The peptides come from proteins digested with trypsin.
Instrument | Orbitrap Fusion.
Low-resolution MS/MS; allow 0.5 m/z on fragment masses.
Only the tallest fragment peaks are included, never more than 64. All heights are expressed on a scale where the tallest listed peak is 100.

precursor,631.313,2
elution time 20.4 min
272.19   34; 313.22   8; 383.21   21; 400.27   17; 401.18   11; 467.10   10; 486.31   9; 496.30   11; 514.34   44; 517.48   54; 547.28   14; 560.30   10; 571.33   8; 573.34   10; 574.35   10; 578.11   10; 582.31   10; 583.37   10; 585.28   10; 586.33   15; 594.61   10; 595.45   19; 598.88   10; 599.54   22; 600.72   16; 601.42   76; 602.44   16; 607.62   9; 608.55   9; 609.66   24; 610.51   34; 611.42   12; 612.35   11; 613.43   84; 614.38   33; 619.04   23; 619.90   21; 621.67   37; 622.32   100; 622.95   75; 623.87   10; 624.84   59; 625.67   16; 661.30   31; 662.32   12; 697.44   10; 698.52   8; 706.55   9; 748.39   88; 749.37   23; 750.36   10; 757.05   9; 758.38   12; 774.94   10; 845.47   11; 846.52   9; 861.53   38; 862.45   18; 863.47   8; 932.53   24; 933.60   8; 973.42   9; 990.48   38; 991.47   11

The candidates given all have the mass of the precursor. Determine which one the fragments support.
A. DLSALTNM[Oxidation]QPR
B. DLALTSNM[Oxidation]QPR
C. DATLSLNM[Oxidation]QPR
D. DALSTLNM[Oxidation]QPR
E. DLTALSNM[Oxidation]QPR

Answer: E, DLTALSNM[Oxidation]QPR.

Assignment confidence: 99%
Assignments:
272.19 → y2
400.27 → y3
547.28 → y4
661.30 → y5
748.39 → y6
861.53 → y7
932.53 → y8
517.48 → y9++
514.34 → b5
601.42 → b6
990.48 → b9
496.30 → b5-H2O
697.44 → b7-H2O
973.42 → b9-NH3
383.21 → b4-H2O or y3-NH3
622.32 → prec-H2O++
602.44 → b6 isotope
662.32 → y5 isotope
749.37 → y6 isotope
933.60 → y8 isotope
991.47 → b9 isotope